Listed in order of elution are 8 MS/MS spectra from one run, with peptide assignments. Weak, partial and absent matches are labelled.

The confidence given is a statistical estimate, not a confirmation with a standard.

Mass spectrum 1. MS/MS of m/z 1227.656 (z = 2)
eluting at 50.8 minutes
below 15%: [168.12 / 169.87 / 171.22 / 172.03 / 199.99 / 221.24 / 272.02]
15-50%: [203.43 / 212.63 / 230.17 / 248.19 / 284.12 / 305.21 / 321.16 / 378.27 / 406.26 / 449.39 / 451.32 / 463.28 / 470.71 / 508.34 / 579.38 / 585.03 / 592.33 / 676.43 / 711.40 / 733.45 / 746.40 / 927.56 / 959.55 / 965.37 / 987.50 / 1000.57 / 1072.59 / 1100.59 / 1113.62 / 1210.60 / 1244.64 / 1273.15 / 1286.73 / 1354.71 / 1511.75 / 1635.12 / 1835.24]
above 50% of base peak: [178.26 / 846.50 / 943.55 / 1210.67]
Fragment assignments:
451.32 → y1 +K[TMTpro]
508.34 → y2 +G
579.38 → y3 +A
676.43 → y4 +P
733.45 → y5 +G
846.50 → y6 +P[Oxidation]
943.55 → y7 +P
1000.57 → y8 +G
1113.62 → y9 +P[Oxidation]
1210.67 → y10 +P
406.26 → b1 +[TMTpro]-T
463.28 → b2 +G
746.40 → b5 +P[Oxidation]P[Oxidation]G
987.50 → b8 +PSG
1100.59 → b9 +I
1244.64 → b11 +SG
378.27 → a1
1072.59 → a9
284.12 → int. GP[Oxidation]P[Oxidation]
305.21 → intact tag
Sequence: [TMTpro]-TGP[Oxidation]P[Oxidation]GPSGISGPP[Oxidation]GPP[Oxidation]GPAGK[TMTpro]
Probability correct: 0.70
Also possible: none of these - 0.30

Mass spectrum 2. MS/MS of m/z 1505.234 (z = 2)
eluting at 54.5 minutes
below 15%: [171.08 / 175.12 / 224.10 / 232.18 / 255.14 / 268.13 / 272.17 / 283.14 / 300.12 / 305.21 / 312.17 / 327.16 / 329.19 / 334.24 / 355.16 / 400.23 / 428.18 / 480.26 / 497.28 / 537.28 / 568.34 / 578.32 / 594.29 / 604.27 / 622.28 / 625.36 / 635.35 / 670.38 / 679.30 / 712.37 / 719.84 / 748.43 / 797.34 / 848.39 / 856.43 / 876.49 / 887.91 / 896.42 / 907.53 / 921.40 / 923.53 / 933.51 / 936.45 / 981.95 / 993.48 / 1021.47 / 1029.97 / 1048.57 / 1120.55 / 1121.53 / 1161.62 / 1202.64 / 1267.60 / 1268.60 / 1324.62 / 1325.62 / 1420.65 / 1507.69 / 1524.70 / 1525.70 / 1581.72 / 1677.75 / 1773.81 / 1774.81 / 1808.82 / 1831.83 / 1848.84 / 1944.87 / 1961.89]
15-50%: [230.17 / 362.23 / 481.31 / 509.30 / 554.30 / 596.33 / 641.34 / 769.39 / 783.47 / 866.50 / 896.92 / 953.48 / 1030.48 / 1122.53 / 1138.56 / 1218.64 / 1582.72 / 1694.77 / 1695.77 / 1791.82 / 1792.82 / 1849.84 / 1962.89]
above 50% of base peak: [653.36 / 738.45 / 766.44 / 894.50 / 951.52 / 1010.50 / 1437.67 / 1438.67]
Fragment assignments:
175.12 → y1 +R
272.17 → y2 +P
329.19 → y3 +G
400.23 → y4 +A
497.28 → y5 +P
554.30 → y6 +G
641.34 → y7 +S
712.37 → y8 +A
769.39 → y9 +G
856.43 → y10 +S
953.48 → y11 +P
1010.50 → y12 +G
1138.56 → y13 +Q
1267.60 → y14 +E
1324.62 → y15 +G
1437.67 → y16 +P[Oxidation]
1524.70 → y17 +S
1581.72 → y18 +G
1694.77 → y19 +P[Oxidation]
1791.82 → y20 +P
896.42 → y20++
1848.84 → y21 +G
1961.89 → y22 +P[Oxidation]
1029.97 → y23++ +P
362.23 → b1 +[TMTpro]-G
509.30 → b2 +F
596.33 → b3 +S
653.36 → b4 +G
766.44 → b5 +L
894.50 → b6 +Q
951.52 → b7 +G
1048.57 → b8 +P
1161.62 → b9 +P[Oxidation]
1218.64 → b10 +G
255.14 → y2-NH3
312.17 → y3-NH3
480.26 → y5-NH3
537.28 → y6-NH3
936.45 → y11-NH3
993.48 → y12-NH3
1120.55 → y13-H2O
1121.53 → y13-NH3
1420.65 → y16-NH3
1677.75 → y19-NH3
1773.81 → y20-H2O
1774.81 → y20-NH3
1831.83 → y21-NH3
1944.87 → y22-NH3
1021.47 → y23-NH3++
578.32 → b3-H2O
635.35 → b4-H2O
748.43 → b5-H2O
876.49 → b6-H2O
933.51 → b7-H2O
334.24 → a1
481.31 → a2
568.34 → a3
625.36 → a4
738.45 → a5
866.50 → a6
923.53 → a7
171.08 → int. P[Oxidation]G
268.13 → int. GPP[Oxidation]
283.14 → int. QGP
300.12 → int. P[Oxidation]GE
355.16 → int. PP[Oxidation]GS
428.18 → int. P[Oxidation]GEQ
305.21 → intact tag
1122.53 → y13-NH3 iso1
1268.60 → y14 iso1
1325.62 → y15 iso1
1438.67 → y16 iso1
1525.70 → y17 iso1
1582.72 → y18 iso1
1695.77 → y19 iso1
1792.82 → y20 iso1
Sequence: [TMTpro]-GFSGLQGPP[Oxidation]GPP[Oxidation]GSP[Oxidation]GEQGPSGASGPAGPR
Probability correct: 0.75
Also possible: none of these - 0.25

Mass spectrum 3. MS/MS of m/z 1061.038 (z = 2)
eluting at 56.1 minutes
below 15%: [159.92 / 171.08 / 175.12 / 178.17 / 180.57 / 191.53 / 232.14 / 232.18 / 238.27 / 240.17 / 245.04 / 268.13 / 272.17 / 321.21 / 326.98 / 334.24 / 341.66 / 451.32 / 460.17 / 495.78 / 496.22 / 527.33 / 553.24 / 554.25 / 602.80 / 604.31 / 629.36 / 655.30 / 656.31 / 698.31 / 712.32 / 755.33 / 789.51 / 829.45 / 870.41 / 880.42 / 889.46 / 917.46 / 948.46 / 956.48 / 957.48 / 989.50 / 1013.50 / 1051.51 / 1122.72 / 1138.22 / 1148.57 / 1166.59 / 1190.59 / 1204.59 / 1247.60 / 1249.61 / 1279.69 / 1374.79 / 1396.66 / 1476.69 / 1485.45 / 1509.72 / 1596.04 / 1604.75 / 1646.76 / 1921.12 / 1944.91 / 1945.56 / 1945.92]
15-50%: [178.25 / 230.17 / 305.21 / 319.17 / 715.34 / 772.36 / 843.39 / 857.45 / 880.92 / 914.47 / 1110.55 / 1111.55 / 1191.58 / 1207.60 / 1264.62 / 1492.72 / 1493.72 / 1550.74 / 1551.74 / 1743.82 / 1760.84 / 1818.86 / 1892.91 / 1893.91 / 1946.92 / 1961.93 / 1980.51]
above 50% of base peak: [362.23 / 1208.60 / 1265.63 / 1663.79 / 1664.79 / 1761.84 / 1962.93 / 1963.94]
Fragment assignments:
175.12 → y1 +R
232.14 → y2 +G
319.17 → y3 +S
715.34 → y7
772.36 → y8 +G
843.39 → y9 +A
956.48 → y10 +L
1013.50 → y11 +G
1110.55 → y12 +P
1207.60 → y13 +P
604.31 → y13++
1264.62 → y14 +G
1492.72 → y16 +PM
880.42 → y19++ +PP[Oxidation]G
362.23 → b1 +[TMTpro]-G
629.36 → b4 +PP[Oxidation]G
857.45 → b6 +PM
914.47 → b7 +G
698.31 → y7-NH3
755.33 → y8-NH3
1190.59 → y13-NH3
1247.60 → y14-NH3
334.24 → a1
829.45 → a6
268.13 → int. PP[Oxidation]G
496.22 → int. PP[Oxidation]GPM
553.24 → int. PP[Oxidation]GPMG
305.21 → intact tag
1191.58 → y13-NH3 iso1
Sequence: [TMTpro]-GPP[Oxidation]GPMGPPGLAGPP[Oxidation]GESGR
Probability correct: 0.65
Also possible: none of these - 0.35

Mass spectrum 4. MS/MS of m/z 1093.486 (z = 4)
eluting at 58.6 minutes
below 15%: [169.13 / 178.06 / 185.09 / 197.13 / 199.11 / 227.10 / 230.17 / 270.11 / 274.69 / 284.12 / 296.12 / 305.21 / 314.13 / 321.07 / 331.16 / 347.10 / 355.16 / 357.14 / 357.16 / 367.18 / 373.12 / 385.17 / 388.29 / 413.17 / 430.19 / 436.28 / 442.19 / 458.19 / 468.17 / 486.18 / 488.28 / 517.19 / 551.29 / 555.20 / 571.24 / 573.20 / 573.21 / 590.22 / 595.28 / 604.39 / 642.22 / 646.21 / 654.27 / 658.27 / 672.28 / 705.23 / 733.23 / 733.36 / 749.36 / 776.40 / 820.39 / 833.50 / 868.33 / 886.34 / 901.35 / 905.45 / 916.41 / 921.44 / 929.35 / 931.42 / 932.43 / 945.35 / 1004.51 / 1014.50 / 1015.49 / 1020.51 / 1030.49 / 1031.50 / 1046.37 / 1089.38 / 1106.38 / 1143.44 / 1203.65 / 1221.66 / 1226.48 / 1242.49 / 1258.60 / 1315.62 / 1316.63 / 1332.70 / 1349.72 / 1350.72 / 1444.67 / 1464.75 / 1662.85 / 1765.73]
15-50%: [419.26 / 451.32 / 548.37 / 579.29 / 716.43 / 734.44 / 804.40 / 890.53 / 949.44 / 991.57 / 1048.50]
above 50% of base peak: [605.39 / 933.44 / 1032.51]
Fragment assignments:
451.32 → y1 +K[TMTpro]
548.37 → y2 +P
274.69 → y2++
605.39 → y3 +G
734.44 → y4 +E
833.50 → y5 +V
890.53 → y6 +G
991.57 → y7 +T
1221.66 → y9 +ET
1349.72 → y10 +Q
1464.75 → y11 +D
1662.85 → y13 +PT
419.26 → b1 +[TMTpro]-N
579.29 → b2 +C[Carbamidomethyl]
733.36 → b4 +PG
804.40 → b5 +A
933.44 → b6 +E
1032.51 → b7 +V
1258.60 → b9 +PE
1315.62 → b10 +G
1444.67 → b11 +E
716.43 → y4-H2O
1203.65 → y9-H2O
1332.70 → y10-NH3
916.41 → b6-NH3
1014.50 → b7-H2O
1015.49 → b7-NH3
551.29 → a2
776.40 → a5
905.45 → a6
1004.51 → a7
169.13 → int. VP-CO
185.09 → int. SP
197.13 → int. VP
199.11 → int. PT
227.10 → int. PE
270.11 → int. PDG
284.12 → int. PEG
296.12 → int. ESP-H2O
314.13 → int. ESP
321.07 → int. C[Carbamidomethyl]C[Carbamidomethyl]
347.10 → int. GEC[Carbamidomethyl]
355.16 → int. PGAE
357.14 → int. PDGS
357.16 → int. VC[Carbamidomethyl]P
373.12 → int. C[Carbamidomethyl]PD
413.17 → int. PEGE
442.19 → int. PTDQ
486.18 → int. PDGSE
571.24 → int. PTDQE
573.20 → int. PEGEC[Carbamidomethyl]
573.21 → int. PDGSES
672.28 → int. PTDQET
733.23 → int. PEGEC[Carbamidomethyl]C[Carbamidomethyl]
305.21 → intact tag
1316.63 → b10 iso1
1350.72 → y10 iso1
Sequence: [TMTpro]-NC[Carbamidomethyl]PGAEVPEGEC[Carbamidomethyl]C[Carbamidomethyl]P[Oxidation]VC[Carbamidomethyl]PDGSESPTDQETTGVEGPK[TMTpro]
Probability correct: 0.35
Also possible: [TMTpro]-NC[Carbamidomethyl]PGAEVPEGEC[Carbamidomethyl]C[Carbamidomethyl]PVC[Carbamidomethyl]P[Oxidation]DGSESPTDQETTGVEGPK[TMTpro] - 0.35; none of these - 0.30
The fragments leave the site open.

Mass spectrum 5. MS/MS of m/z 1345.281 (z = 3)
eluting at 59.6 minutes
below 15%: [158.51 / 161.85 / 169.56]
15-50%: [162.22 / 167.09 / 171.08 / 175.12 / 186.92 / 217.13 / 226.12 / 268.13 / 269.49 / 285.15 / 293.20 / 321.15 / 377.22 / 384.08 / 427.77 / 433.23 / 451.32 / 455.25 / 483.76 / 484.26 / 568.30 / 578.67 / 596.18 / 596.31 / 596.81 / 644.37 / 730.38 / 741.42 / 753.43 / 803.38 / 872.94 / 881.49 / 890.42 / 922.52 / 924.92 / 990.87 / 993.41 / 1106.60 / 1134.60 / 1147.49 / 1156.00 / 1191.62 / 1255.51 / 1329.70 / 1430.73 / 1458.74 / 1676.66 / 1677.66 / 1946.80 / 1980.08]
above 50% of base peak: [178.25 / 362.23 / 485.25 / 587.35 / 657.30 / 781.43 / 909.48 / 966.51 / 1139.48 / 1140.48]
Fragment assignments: nothing assigned
Sequence: unknown

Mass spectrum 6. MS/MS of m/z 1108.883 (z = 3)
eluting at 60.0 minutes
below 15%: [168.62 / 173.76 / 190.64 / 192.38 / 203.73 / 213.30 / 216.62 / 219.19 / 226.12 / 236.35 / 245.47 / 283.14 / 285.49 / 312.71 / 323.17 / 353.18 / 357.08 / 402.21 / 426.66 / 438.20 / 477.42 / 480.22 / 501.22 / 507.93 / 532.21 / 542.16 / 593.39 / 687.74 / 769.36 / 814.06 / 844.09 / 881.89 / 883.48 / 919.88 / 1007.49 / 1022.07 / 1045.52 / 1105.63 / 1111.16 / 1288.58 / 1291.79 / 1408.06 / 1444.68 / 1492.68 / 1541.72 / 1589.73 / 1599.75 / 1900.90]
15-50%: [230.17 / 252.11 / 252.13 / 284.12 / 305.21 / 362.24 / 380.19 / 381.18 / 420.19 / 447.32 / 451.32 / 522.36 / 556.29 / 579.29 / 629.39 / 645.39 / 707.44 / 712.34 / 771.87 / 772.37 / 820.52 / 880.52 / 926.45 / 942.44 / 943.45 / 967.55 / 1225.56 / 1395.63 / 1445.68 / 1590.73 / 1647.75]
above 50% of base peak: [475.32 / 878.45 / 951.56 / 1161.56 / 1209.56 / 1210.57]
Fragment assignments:
772.37 → y8
926.45 → y10 +PG
1209.56 → y13 +PGE
1395.63 → y15 +GE
1492.68 → y16 +P
1589.73 → y17 +P
362.24 → b1 +[TMTpro]-G
475.32 → b2 +L
629.39 → b4 +PG
880.52 → b7 +PPG
951.56 → b8 +A
1105.63 → b10 +PG
447.32 → a2
226.12 → int. PGA
252.13 → int. PGP
283.14 → int. QGP
284.12 → int. PGE
323.17 → int. PPGA
380.19 → int. QGPP
381.18 → int. PPGE
438.20 → int. PGEPG
305.21 → intact tag
1210.57 → y13 iso1
1590.73 → y17 iso1
Sequence: [TMTpro]-GLPGPPGAPGP[Oxidation]QGFQGPPGEPGEPGASGPMGPR
Probability correct: 0.15
Also possible: [TMTpro]-GLPGPPGAPGPQGFQGPP[Oxidation]GEPGEPGASGPMGPR - 0.10; [TMTpro]-GLPGPPGAP[Oxidation]GPQGFQGPPGEPGEPGASGPMGPR - 0.05; [TMTpro]-GLPGPPGAPGPQGFQGP[Oxidation]PGEPGEPGASGPMGPR - 0.05; none of these - 0.65
The fragments leave the site open.

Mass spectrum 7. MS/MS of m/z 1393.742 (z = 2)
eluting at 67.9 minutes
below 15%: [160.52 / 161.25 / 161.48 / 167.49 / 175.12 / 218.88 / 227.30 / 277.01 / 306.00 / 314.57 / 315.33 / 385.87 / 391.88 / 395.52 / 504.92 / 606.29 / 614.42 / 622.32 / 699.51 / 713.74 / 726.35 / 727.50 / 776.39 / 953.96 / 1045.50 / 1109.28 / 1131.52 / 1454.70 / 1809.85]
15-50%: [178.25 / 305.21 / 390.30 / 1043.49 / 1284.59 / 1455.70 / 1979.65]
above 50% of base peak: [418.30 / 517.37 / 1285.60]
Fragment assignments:
175.12 → y1 +R
726.35 → y7
1043.49 → y10 +P[Oxidation]GF
1284.59 → y13 +PGS
1454.70 → y15 +GL
418.30 → b1 +[TMTpro]-I
517.37 → b2 +V
614.42 → b3 +P
727.50 → b4 +L
390.30 → a1
699.51 → a4
305.21 → intact tag
1455.70 → y15 iso1
Sequence: [TMTpro]-IVPLPGPPGAEGLPGSP[Oxidation]GFPGPQGDR
Probability correct: 0.35
Also possible: none of these - 0.65

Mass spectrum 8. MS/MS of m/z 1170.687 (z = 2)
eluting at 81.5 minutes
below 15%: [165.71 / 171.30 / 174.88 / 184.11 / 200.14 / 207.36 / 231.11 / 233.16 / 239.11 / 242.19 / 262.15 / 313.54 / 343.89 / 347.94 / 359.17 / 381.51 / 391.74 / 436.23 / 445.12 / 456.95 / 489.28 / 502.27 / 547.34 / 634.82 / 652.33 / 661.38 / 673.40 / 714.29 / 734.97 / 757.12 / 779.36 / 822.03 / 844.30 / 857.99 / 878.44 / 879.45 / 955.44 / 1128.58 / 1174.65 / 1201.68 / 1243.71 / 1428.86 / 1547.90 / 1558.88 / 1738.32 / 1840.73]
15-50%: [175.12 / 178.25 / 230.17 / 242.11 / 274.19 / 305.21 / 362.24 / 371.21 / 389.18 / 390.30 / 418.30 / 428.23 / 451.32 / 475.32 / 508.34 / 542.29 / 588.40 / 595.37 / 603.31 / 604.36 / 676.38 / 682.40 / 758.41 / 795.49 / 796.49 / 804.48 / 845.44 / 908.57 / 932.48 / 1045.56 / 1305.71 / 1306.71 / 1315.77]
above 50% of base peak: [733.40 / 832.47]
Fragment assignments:
451.32 → y1 +K[TMTpro]
508.34 → y2 +G
595.37 → y3 +S
682.40 → y4 +S
795.49 → y5 +I
908.57 → y6 +L
418.30 → b1 +[TMTpro]-I
547.34 → b2 +E
676.38 → b3 +E
733.40 → b4 +G
832.47 → b5 +V
390.30 → a1
804.48 → a5
389.18 → int. P[Oxidation]QF
502.27 → int. P[Oxidation]QFL
305.21 → intact tag
Sequence: [TMTpro]-IEEGVP[Oxidation]QFLVLISSGK[TMTpro]
Probability correct: 0.70
Also possible: none of these - 0.30

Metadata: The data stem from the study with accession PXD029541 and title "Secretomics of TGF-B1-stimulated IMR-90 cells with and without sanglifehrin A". The origin of the sample is Homo sapiens. The study asks whether the natural product sanglifehrin A, which targets the collagen chaperone cyclophilin B, reduces collagen secretion by activated myofibroblasts. The secreted proteins of TGF-beta1-stimulated IMR-90 lung fibroblasts, with and without sanglifehrin A, were profiled by TMT-labelled quantitative proteomics. Each run holds a fraction of one multiplexed pool. Digestion of the proteins employed trypsin.